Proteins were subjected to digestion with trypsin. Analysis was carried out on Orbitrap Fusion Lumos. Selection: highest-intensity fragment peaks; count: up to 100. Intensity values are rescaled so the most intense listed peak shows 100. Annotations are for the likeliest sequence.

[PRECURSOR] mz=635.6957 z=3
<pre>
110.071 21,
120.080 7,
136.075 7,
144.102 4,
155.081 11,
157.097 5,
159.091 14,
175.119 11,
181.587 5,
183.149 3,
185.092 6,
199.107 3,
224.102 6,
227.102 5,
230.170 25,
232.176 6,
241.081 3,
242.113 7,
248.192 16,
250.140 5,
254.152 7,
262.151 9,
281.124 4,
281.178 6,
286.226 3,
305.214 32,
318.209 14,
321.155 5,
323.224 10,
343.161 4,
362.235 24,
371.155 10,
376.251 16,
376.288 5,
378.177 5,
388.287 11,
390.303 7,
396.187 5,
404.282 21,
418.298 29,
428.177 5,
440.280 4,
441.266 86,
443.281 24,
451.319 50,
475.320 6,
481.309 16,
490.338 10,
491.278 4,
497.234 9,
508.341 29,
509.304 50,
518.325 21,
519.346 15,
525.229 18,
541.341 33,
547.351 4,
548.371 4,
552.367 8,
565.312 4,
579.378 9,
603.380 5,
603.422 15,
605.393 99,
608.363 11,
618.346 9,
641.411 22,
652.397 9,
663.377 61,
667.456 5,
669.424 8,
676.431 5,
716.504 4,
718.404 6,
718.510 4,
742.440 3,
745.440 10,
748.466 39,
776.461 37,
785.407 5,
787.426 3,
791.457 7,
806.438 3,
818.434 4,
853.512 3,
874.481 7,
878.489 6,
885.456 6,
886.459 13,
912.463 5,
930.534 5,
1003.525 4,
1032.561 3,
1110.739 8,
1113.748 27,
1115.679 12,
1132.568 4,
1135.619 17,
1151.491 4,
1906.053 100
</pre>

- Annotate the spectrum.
  451.319 = y1, 508.341 = y2, 605.393 = y3, 791.457 = y5, 878.489 = y6, 1032.561 = y8, 565.312 = y9++, 362.235 = b1, 509.304 = b2, 663.377 = b4, 776.461 = b5, 930.534 = b7, 481.309 = a2, 748.466 = a5, 224.102 = int. GPS-H2O, 242.113 = int. GPS, 371.155 = int. PSGE, 396.187 = int. PGPSG, 525.229 = int. PGPSGE, 120.080 = imm F, 305.214 = whole tag

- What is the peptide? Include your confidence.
  (tmtpro)-GFPGLPGPSGEPGK(tmtpro) (almost certain, 99%)